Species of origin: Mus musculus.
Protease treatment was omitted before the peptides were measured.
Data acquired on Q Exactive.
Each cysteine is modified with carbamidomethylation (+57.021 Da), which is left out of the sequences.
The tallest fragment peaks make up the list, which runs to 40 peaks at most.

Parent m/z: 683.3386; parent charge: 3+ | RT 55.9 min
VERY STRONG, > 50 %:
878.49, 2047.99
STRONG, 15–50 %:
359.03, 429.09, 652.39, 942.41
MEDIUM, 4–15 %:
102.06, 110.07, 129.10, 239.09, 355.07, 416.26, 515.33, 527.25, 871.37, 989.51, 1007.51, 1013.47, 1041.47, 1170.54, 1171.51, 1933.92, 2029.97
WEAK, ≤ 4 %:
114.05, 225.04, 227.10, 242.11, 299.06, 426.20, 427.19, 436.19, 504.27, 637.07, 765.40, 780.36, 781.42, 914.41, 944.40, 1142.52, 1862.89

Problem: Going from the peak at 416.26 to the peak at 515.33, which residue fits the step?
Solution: Difference 99.07, in line with valine (V) (residue mass 99.07).

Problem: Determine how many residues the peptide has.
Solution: The peptide is 17 residues long.

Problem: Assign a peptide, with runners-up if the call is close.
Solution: (ac)-AQERPSCAVEPEHVQRL (99%)

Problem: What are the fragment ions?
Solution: imm(E) = 102.06; imm(H) = 110.07; b1 = 114.05; internal EP = 227.10; b2 = 242.11; y3 = 416.26; b7-H2O^2 = 427.19; b7^2 = 436.19; y8^2 = 504.27; y4 = 515.33; b4 = 527.25; y5 = 652.39; y6 = 781.42; b7 = 871.37; y7 = 878.49; a8 = 914.41; b8 = 942.41; y8-H2O = 989.51; y8 = 1007.51; b9 = 1041.47; a10 = 1142.52; b10 = 1170.54; p = 2047.99